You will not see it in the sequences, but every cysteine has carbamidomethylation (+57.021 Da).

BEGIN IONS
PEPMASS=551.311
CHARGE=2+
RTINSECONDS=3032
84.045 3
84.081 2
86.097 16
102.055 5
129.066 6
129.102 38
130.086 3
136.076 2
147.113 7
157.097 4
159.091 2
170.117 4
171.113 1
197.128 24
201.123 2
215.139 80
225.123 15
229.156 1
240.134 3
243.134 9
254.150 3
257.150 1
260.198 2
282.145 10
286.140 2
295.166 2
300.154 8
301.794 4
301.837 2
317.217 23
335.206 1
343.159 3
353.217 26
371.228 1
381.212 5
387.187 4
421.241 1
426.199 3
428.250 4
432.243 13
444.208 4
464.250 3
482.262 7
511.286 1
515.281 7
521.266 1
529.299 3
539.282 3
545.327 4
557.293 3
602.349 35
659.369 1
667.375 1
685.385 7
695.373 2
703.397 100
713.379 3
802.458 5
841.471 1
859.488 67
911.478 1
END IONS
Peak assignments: {"703.397": "y7+", "215.139": "a2+", "859.488": "y9+", "129.102": "y1-H2O+", "602.349": "y6+", "317.217": "y3+", "86.097": "immonium L/I", "225.123": "b2-H2O+", "432.243": "y4+", "282.145": "b3-H2O+", "243.134": "b2+", "300.154": "b3+", "482.262": "b5-H2O+", "147.113": "y1+", "685.385": "y7-H2O+", "381.212": "b4-H2O+", "802.458": "y8+", "102.055": "a1+", "545.327": "y5+", "157.097": "int(GV)", "387.187": "int(TGLD)", "130.086": "y1-NH3+", "84.045": "immonium E-H2O", "557.293": "b6+", "529.299": "a6+", "343.159": "int(GLDG)", "539.282": "b6-H2O+", "201.123": "int(VT)", "84.081": "immonium K-NH3", "286.140": "int(GLD)", "260.198": "y2+", "371.228": "int(IGVT)", "841.471": "y9-H2O+", "421.241": "y9-H2O++", "171.113": "int(IG)"}
Putative peptide: EIGVTGLDGLK (0.99)
Mods: none
Chemical formula: C48H84N12O17
Intensity explained: 81%
Bonds covered: 9 of 10
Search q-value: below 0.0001
Protein: Uncharacterized protein (SMACR_04368, A0A8S8ZEX7)
Species: Sordaria macrospora
Precursor neutral mass: 1100.607 Da
Residues the ladder does not order: E1-I2

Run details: Species sampled: Sordaria macrospora. Experimental condition: strain: R19027 (wild type); genotype: wild type; genome: PRJNA391581; material: mycelium; time: 7 days; medium: BMM liquid medium; method: trypsin digestion, pH 8. Digestion of the proteins employed trypsin.